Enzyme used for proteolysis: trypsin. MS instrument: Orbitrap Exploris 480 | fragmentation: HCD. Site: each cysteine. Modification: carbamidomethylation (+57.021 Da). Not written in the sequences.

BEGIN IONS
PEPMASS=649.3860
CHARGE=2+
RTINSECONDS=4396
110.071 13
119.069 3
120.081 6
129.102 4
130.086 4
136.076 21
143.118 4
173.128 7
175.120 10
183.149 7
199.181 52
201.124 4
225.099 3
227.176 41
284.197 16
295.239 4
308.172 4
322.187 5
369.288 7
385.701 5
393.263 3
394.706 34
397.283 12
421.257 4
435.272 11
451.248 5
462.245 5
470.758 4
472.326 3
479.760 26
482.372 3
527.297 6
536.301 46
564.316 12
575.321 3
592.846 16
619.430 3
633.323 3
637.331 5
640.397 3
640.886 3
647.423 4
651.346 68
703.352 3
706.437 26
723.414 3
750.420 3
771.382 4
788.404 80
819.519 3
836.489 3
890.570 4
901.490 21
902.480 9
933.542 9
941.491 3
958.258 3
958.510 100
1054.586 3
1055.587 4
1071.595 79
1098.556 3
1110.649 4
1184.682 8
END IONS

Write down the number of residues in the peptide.
A total of 11 residues.

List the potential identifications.
LLLGLHSELFR
Estimated probability: 0.99
Next best: nothing close

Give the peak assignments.
110.071 -> immonium H, 120.081 -> immonium F, 175.120 -> y1, 199.181 -> a2, 225.099 -> internal HS, 227.176 -> b2, 284.197 -> internal LLG, 308.172 -> internal GLH, 322.187 -> y2, 369.288 -> a4, 385.701 -> y6-H2O 2+, 394.706 -> y6 2+, 397.283 -> b4, 421.257 -> internal LGLH, 435.272 -> y3, 451.248 -> y7 2+, 470.758 -> y8-H2O 2+, 479.760 -> y8 2+, 527.297 -> y9-H2O 2+, 536.301 -> y9 2+, 564.316 -> y4, 592.846 -> y10 2+, 619.430 -> a6, 647.423 -> b6, 651.346 -> y5, 771.382 -> y6-NH3, 788.404 -> y6, 901.490 -> y7, 941.491 -> y8-NH3, 958.510 -> y8, 1071.595 -> y9, 1184.682 -> y10

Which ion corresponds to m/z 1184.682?
mz=1184.682; ion=y10; description=the last 10 residues (LLGLHSELFR), charge 1+

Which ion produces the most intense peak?
m/z 958.510 is identified as y8, representing the last 8 residues (GLHSELFR), charge 1+.

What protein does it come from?
BTB/POZ domain-containing protein 17 (Btbd17, A6HKJ0), residues 114 to 124.

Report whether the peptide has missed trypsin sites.
Missed sites: 0.